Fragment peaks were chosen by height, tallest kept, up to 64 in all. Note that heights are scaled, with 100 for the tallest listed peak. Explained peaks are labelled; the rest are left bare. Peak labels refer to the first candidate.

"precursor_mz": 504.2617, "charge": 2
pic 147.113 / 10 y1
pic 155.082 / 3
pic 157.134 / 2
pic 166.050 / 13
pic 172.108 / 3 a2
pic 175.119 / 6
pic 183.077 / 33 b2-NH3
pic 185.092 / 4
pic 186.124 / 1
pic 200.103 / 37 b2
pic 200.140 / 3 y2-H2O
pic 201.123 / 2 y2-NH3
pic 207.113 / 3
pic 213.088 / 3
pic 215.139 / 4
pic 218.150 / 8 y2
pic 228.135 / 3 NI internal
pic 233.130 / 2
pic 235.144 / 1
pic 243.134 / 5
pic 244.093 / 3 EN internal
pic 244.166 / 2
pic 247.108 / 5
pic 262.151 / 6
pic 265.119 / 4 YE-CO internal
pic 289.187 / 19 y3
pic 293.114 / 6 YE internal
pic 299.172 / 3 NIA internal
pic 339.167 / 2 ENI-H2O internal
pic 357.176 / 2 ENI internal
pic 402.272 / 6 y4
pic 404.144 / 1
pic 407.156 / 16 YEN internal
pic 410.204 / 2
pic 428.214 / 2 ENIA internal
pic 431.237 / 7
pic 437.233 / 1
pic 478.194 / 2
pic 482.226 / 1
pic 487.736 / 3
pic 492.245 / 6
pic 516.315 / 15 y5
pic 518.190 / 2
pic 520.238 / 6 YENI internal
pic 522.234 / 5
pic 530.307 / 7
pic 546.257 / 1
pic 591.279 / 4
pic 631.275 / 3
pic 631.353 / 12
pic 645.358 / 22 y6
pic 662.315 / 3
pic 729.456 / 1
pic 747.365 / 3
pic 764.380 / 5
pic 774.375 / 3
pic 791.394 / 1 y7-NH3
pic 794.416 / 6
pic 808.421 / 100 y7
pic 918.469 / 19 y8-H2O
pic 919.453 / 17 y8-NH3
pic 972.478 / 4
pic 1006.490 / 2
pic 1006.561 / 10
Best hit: AQYENIAAK
Est. probability: 0.99
Mods: none
Formula: C44H70N12O15
Calculated mass: 1006.5084 Da
Error: +0.5 ppm
Intensity explained: 69%
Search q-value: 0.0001
Protein: Peripherin (Prph, P15331)
Taxon: Mus musculus
Neutral mass: 1006.509 Da
Order not shown by the fragments: A1-Q2

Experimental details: In terms of species, the sample is from Mus musculus. Conditions of this sample: material: RNA pull-down eluate from differentiated neuronal cell lysate; extract: desthiobiotinylated RNA affinity purification. Digestion protease: trypsin. What were the spectra measured on? Q Exactive HF. Fragment peaks have been charge-reduced to 1+ wherever their charge could be determined.